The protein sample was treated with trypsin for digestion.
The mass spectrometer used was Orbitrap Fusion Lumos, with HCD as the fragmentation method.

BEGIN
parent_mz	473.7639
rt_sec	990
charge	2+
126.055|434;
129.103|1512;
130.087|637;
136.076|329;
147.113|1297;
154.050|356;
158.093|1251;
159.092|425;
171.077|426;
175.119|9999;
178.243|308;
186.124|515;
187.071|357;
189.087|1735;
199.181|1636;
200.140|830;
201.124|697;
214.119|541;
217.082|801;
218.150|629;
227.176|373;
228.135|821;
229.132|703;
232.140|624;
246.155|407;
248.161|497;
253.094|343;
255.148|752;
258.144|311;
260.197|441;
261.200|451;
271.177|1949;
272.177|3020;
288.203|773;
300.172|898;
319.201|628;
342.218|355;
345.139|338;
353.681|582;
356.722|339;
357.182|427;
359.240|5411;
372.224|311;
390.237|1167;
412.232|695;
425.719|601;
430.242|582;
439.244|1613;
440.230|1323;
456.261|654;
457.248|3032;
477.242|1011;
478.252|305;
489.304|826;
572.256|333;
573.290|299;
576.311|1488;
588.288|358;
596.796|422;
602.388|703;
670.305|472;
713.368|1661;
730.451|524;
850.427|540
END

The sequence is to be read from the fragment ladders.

In neutral form, the 2+ precursor at m/z 473.7639 has a mass of 945.513 Da.

y ions in order from the C-terminus, measured from water plus a proton (19.018):
y1 147.113: +128.095 = K
y2 218.150: +71.037 = A
y3 319.201: +101.051 = T
y4 390.237: +71.036 = A
y5 489.304: +99.067 = V
y6 602.388: +113.084 = L/I
y7 730.451: +128.063 = Q
Subtracting the last y ion from MH+: 216.07 = a gap, perhaps D + T, or E + S

In the b series, reading runs from the N-terminus and begins at a proton (1.007):
b2 217.082: +216.075 = a gap, perhaps D + T, or E + S
b3 345.139: +128.057 = Q

The steps fix [gap 216.075]QLVATAK, where a mass stands for residues that they leave open. Mass does not tell L from I, so L stands for either.

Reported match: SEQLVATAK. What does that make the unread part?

SE weighs 216.075, for the gap of 216.075.
The peptide's calculated mass is 945.513 Da.

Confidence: 99%
Identified fragments:
  129.103 y1-H2O
  130.087 y1-NH3
  147.113 y1
  189.087 a2
  200.140 y2-H2O
  201.124 y2-NH3
  217.082 b2
  218.150 y2
  319.201 y3
  345.139 b3
  356.722 y7-H2O++
  372.224 y4-H2O
  390.237 y4
  430.242 y8++
  489.304 y5
  602.388 y6
  730.451 y7